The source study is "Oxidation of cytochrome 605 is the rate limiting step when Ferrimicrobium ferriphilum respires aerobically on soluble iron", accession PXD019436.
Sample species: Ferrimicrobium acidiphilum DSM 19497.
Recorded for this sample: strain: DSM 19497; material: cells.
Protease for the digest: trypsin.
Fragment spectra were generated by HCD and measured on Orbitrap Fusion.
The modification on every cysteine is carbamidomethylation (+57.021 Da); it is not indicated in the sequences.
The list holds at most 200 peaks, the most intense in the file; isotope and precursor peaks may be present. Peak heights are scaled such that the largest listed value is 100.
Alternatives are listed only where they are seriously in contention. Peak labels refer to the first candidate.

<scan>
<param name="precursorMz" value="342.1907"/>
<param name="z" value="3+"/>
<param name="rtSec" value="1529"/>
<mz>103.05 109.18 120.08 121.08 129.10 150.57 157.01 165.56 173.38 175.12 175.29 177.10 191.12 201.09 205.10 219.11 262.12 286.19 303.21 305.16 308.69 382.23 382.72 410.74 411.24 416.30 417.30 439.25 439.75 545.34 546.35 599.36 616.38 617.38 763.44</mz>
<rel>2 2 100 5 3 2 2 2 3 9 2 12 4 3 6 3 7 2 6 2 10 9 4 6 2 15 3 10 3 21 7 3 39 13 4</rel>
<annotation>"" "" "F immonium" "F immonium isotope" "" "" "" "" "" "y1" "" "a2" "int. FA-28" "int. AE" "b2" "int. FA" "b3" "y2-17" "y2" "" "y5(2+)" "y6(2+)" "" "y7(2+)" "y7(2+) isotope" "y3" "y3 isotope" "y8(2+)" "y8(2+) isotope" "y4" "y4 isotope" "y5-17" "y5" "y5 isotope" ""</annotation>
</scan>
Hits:
1. FGGFAELKR: 0.99
Modifications: none | Monoisotopic mass: 1023.5502 Da | Intensity explained: 92% | Source protein: DSBA-like thioredoxin domain protein (FEAC_07910, A0A0D8FYF6) | Residues: 196-204 | Neutral mass: 1023.550 Da